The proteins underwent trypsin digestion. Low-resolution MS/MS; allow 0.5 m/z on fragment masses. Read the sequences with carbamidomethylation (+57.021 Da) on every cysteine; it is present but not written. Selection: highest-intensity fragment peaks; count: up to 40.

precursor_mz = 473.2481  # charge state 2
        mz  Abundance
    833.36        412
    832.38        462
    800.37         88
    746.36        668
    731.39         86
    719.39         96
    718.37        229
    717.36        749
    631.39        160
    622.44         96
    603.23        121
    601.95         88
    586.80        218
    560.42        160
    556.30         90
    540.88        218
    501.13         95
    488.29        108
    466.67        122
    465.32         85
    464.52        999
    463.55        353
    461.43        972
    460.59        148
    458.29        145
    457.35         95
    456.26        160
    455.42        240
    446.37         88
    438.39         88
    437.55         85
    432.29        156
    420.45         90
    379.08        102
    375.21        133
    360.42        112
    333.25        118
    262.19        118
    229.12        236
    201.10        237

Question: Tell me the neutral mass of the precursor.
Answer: The value is 944.482 Da, the product of (m/z − 1.00728) and 2.

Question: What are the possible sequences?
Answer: IDNDLIDK
Confidence in the match: confident, 99%
Alternative assignments: none

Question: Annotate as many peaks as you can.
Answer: 201.10 is a2, 229.12 is b2, 262.19 is y2, 375.21 is y3, 458.29 is b4, 464.52 is prec-H2O++, 488.29 is y4, 603.23 is y5, 717.36 is y6, 718.37 is y6 13C, 832.38 is y7

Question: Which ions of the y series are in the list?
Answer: y2, y3, y4, y5, y6 and y7.